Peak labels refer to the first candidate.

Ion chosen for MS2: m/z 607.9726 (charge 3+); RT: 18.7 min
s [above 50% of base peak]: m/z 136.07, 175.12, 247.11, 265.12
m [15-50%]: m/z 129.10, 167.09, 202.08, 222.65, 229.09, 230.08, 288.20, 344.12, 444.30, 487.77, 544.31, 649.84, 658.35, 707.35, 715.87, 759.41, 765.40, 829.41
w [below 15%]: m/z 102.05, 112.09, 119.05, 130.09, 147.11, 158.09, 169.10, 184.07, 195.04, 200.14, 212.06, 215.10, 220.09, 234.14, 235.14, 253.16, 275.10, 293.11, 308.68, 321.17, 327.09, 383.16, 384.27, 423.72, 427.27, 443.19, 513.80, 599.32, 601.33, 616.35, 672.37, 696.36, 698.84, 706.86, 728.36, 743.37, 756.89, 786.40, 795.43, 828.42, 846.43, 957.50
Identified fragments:
m/z 175.12: y1
m/z 444.30: y3
m/z 222.65: y3(2+)
m/z 616.35: y5
m/z 308.68: y5(2+)
m/z 846.43: y7
m/z 423.72: y7(2+)
m/z 487.77: y8(2+)
m/z 544.31: y9(2+)
m/z 601.33: y10(2+)
m/z 658.35: y11(2+)
m/z 715.87: y12(2+)
m/z 765.40: y13(2+)
m/z 293.11: b2
m/z 158.09: y1-17
m/z 427.27: y3-17
m/z 599.32: y5-17
m/z 728.36: y6-17
m/z 828.42: y7-18
m/z 829.41: y7-17
m/z 957.50: y8-17
m/z 649.84: y11-17(2+)
m/z 706.86: y12-18(2+)
m/z 707.35: y12-17(2+)
m/z 756.89: y13-17(2+)
m/z 275.10: b2-18
m/z 102.05: a1
m/z 265.12: a2
m/z 215.10: int VD
m/z 229.09: int NN
m/z 230.08: int DN
m/z 344.12: int DNN
m/z 443.19: int VDNN
m/z 112.09: imm(R-17)
m/z 136.07: imm(Y)
Putative IDs:
1. EYVDNNIKTEGDLRR | 99%
Modified residues: none
Elemental formula: C76H124N24O28
Mass error: -3.1 ppm
Protein: Small ribosomal subunit protein uS13 (rpsM, O86773)
Location: 58-72
Residues whose order the peaks leave open: E1-Y2, T9-E10, G11-D12, L13-R14

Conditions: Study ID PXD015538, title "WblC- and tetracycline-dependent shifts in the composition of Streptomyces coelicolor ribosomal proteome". The sample material stems from Streptomyces coelicolor A3(2). Recorded for this sample: strain: A3(2); material: 70S ribosome fraction; genotype: wblC deletion mutant; treatment: tetracycline; dose: 0.25 µg/ml; time: 2 h. The protease used was trypsin. Instrument = Q Exactive; fragmentation = HCD.